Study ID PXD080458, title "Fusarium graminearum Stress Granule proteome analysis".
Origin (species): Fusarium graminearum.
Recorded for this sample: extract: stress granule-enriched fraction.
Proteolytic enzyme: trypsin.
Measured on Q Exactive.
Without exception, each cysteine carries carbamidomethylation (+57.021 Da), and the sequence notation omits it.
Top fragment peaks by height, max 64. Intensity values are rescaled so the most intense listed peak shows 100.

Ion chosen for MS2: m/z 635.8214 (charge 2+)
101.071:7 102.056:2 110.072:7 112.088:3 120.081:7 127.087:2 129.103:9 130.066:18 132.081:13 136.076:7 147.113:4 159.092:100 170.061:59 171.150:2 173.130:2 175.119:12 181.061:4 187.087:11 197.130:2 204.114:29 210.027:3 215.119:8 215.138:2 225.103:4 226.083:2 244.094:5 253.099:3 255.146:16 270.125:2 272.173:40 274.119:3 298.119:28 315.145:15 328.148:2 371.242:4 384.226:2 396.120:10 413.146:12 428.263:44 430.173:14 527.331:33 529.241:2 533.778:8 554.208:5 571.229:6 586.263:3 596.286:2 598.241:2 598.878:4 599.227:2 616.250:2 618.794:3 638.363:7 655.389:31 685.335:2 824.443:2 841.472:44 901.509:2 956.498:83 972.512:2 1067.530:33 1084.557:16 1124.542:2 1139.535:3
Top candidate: WQDWQVGVPR
Assignment confidence: 99%
Mods: none
Elemental formula: C59H83N17O15
Calculated mass: 1269.6255 Da
Species: Gibberella zeae
Measured neutral mass: 1269.628 Da
Order taken from the database: none
Ions assigned:
mz,ion
101.071,Q immonium
112.088,R-NH3 immonium
159.092,W immonium
175.119,y1
197.130,VP internal
244.094,QD internal
255.146,y2-NH3
272.173,y2
298.119,b2-NH3
315.145,b2
371.242,y3
384.226,QVGV internal
413.146,b3-NH3
428.263,y4
430.173,b3
527.331,y5
529.241,DWQV internal
533.778,y9-H2O(2+)
598.241,b4-H2O
599.227,b4-NH3
616.250,b4
638.363,y6-NH3
655.389,y6
824.443,y7-NH3
841.472,y7
956.498,y8
1067.530,y9-NH3
1084.557,y9